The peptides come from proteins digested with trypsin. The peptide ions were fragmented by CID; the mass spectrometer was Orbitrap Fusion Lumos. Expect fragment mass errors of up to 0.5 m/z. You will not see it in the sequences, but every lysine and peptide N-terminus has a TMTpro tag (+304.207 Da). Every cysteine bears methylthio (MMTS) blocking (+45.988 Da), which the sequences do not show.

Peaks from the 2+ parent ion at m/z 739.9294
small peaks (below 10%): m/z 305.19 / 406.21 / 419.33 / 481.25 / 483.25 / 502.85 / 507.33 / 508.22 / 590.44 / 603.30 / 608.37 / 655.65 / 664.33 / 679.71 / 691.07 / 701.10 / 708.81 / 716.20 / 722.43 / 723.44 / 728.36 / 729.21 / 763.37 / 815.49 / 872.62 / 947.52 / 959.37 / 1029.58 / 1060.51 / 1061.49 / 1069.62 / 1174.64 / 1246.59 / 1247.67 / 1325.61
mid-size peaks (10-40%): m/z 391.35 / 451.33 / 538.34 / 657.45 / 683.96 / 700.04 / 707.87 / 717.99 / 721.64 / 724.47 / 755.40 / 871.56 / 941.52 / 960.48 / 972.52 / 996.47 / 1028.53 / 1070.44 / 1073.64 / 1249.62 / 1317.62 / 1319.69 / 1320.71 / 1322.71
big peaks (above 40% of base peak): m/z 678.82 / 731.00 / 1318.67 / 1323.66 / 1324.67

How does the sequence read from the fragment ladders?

The precursor, m/z 739.9294 with charge state 2+, has neutral mass 1477.844 Da.

Reading from the C-terminal end, the y series starts at water plus a proton (19.018):
y1 451.33: +432.31 = K(+304.21)
y2 538.34: +87.01 = S
y3 724.47: +186.13 = W
y4 871.56: +147.09 = F
y5 972.52: +100.96 = T
y6 1073.64: +101.12 = T
Gap between the last y ion and the whole peptide (MH+): 405.21 = T with the terminal +304.21

b series (read from the N-terminus; start 1.007, a proton):
b1 406.21: +405.20 = T with the terminal +304.21
b2 507.33: +101.12 = T
b3 608.37: +101.04 = T
b4 755.40: +147.03 = F
b5 941.52: +186.12 = W
b6 1028.53: +87.01 = S
Gap between the last b ion and the whole peptide (MH+, less water): 432.31 = K(+304.21)

Answer: the peptide is TTTFWSK, with calculated mass 1477.843 Da.

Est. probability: 99%
Annotation: 406.21 b1, 451.33 y1, 507.33 b2, 538.34 y2, 590.44 b3-18, 608.37 b3, 724.47 y3, 731.00 precursor-18^2, 755.40 b4, 871.56 y4, 872.62 y4 iso1, 941.52 b5, 972.52 y5, 1028.53 b6, 1029.58 b6 iso1, 1073.64 y6